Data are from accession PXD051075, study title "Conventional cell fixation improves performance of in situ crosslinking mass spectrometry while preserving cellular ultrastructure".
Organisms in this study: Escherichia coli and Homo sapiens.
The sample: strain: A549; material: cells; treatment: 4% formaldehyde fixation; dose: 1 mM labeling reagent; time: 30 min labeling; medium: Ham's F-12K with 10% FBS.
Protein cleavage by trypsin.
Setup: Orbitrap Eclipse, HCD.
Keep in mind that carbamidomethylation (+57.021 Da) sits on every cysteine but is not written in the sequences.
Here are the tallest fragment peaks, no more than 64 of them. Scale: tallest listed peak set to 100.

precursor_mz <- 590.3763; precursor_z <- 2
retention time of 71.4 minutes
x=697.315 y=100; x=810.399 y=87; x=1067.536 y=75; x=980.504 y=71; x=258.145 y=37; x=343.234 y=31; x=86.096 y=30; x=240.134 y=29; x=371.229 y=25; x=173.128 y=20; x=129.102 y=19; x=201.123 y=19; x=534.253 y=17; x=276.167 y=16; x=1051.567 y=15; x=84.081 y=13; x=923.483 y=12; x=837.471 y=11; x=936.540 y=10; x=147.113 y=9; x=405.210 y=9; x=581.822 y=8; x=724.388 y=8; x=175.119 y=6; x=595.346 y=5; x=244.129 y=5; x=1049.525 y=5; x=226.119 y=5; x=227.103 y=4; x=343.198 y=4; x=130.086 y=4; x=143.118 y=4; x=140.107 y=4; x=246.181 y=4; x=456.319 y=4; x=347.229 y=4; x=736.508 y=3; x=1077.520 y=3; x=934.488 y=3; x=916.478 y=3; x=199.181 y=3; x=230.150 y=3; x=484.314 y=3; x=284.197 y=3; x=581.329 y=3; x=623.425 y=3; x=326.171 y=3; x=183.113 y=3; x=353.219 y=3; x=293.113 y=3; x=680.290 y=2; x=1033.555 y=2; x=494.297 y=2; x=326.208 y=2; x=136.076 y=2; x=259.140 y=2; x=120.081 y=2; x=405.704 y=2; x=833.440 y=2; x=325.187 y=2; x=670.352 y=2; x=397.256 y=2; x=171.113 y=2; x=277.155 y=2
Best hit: TGK[+56.0262]TIIIHLK
ID confidence: 25%
Runners-up: TGTK[+56.0262]IIIHLK (confidence 5%)
The order of two neighbouring residues is in doubt.
Annotated peaks (best match): Imm-L/I at 86.10, y(1)-H2O at 129.10, Imm-K-NH3 at 84.08, y(1) at 147.11, b(3) at 343.20, y(1)-NH3 at 130.09, y(6) at 736.51, y(5) at 623.43, b(3)-NH3 at 326.17, b(3)-H2O at 325.19, y(3) at 397.26